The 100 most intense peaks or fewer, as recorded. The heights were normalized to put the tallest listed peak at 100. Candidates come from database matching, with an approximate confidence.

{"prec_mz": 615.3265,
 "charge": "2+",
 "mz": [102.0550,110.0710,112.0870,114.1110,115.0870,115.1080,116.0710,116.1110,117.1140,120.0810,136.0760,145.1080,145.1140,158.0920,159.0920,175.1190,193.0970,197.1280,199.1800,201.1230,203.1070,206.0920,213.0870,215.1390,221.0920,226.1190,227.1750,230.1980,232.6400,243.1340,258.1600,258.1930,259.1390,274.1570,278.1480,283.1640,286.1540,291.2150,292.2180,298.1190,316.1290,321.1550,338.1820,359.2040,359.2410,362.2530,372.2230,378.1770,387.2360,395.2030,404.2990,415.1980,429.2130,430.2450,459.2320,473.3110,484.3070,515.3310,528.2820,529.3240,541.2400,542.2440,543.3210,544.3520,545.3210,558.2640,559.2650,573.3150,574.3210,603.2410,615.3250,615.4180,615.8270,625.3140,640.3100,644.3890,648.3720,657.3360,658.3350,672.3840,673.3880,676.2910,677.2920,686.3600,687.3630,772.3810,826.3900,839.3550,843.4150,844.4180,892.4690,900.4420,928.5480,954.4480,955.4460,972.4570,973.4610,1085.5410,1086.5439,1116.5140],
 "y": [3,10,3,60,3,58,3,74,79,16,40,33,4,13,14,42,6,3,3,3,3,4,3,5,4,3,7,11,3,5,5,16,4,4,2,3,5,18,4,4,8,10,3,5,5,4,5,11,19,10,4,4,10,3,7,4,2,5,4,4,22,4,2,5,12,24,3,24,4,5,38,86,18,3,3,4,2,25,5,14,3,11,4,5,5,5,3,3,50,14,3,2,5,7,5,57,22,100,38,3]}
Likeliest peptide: [iTRAQ4plex]-LEWVYGYR (prob. 99%)
Mods: an iTRAQ 4-plex tag on the N-terminus; Molecular formula: C57[13C]3H84N13[15N]O14; Calculated mass: 1228.6362 Da; Matched intensity: 67%
Fragment ions: [(102.06, "immonium E"), (112.09, "immonium R-17"), (114.11, "reporter ion"), (115.11, "reporter ion"), (116.11, "reporter ion"), (117.11, "reporter ion"), (136.08, "immonium Y"), (145.11, "cleaved tag"), (158.09, "y1-17"), (159.09, "immonium W"), (175.12, "y1"), (193.10, "internal YG-28"), (221.09, "internal YG"), (230.20, "a1"), (258.16, "internal WV-28"), (258.19, "b1"), (286.15, "internal WV"), (298.12, "internal EW-18"), (316.13, "internal EW"), (321.16, "y2-17"), (338.18, "y2"), (359.24, "a2"), (378.18, "y3-17"), (387.24, "b2"), (395.20, "y3"), (415.20, "internal EWV"), (541.24, "y4-17"), (542.24, "y4-17 13C"), (545.32, "a3"), (558.26, "y4"), (559.27, "y4 13C"), (573.32, "b3"), (574.32, "b3 13C"), (615.33, "precursor(2+)"), (615.83, "precursor(2+) 13C"), (640.31, "y5-17"), (644.39, "a4"), (657.34, "y5"), (658.34, "y5 13C"), (672.38, "b4"), (673.39, "b4 13C"), (826.39, "y6-17"), (843.42, "y6"), (844.42, "y6 13C"), (892.47, "b6"), (954.45, "y7-18"), (955.45, "y7-18 13C"), (972.46, "y7"), (973.46, "y7 13C")]

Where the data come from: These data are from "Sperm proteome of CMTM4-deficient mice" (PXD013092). Organism: Mus musculus. enzyme=trypsin. Spectra were acquired on Q Exactive.